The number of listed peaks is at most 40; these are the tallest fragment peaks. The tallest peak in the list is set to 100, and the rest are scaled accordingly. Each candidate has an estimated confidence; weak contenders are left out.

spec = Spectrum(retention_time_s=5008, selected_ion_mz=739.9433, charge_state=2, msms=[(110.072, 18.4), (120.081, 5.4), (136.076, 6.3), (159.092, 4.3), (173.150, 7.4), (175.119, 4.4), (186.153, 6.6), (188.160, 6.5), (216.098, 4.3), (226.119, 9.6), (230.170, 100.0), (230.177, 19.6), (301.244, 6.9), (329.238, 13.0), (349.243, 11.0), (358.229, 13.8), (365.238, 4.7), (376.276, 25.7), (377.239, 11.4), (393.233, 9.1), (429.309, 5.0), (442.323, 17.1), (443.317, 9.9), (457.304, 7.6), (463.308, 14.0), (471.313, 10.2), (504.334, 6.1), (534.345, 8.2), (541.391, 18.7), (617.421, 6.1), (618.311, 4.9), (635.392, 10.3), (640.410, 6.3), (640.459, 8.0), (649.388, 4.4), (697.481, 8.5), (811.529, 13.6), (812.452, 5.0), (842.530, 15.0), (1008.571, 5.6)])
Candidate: [TMT6plex]-FPYPQIQK[TMT6plex] - secure, 99%
Elemental formula: C66[13C]8H113N13[15N]2O16; Calculated mass: 1477.8699 Da; Mass error: +1.5 ppm; Bond coverage: 5 of 7; Measured neutral mass: 1477.872 Da
Ion assignments:
| m/z | ion |
|---|---|
| 120.081 | immonium F |
| 136.076 | immonium Y |
| 230.170 | whole tag |
| 349.243 | a1 |
| 376.276 | y1 |
| 377.239 | b1 |
| 504.334 | y2 |
| 617.421 | y3 |
| 842.530 | y5 |
Probable co-eluting peptide: [TMT6plex]-VIVVGNPANTNC[Carbamidomethyl]LTASK[TMT6plex], 3+, precursor 739.42. Ions: b2 442.323, y2 463.308, y3 534.345, b3 541.391, y4 635.392, b4 640.459, b5 697.481, b6 811.529

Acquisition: The sample under study is from Homo sapiens. Experimental condition: run type: fraction series; material: cells; fraction: 7. The protein sample was treated with trypsin for digestion. These are HCD spectra acquired on Q Exactive HF.